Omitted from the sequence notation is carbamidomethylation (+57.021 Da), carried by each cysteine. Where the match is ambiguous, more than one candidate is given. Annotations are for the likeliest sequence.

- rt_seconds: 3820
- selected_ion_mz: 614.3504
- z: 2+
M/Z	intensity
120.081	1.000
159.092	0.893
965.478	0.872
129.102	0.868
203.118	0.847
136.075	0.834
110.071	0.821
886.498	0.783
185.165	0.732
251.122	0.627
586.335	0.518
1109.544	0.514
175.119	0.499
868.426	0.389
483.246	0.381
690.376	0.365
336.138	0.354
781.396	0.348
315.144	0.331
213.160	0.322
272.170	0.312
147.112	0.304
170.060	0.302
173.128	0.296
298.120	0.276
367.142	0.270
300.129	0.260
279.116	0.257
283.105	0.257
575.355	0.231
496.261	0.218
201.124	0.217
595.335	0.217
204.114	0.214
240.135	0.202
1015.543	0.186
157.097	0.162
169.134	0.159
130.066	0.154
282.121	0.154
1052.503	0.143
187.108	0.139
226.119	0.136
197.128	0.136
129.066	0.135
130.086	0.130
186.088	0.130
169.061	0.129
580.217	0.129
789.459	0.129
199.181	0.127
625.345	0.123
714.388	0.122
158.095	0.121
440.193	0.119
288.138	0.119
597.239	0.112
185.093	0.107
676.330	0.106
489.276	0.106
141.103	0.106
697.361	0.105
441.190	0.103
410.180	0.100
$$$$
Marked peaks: 175.12 = y1 +R | 575.36 = y5 | 690.38 = y6 +D | 789.46 = y7 +V | 886.50 = y8 +P | 1015.54 = y9 +E | 213.16 = b2 +LV | 158.10 = y1-NH3 | 185.17 = a2
Likeliest peptide: LVEPVDTLSVR
How sure: near certain, 99%
Chemical formula: C54H94N14O18
Theoretical neutral mass: 1226.6871 Da
Precursor error: -0.7 ppm
Share of listed intensity explained: 17%
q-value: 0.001
Observed mass: 1226.686 Da
Cleavage: one end was not made by the enzyme

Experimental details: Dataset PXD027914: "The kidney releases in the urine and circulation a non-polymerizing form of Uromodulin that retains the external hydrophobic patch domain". The analysed material came from Homo sapiens. Conditions of this sample: material: urine; method: Orbitrap Exploris 480, FAIMS 3 compensation voltages, 180 min gradient. Proteolysis: trypsin. Which fragmentation method? HCD.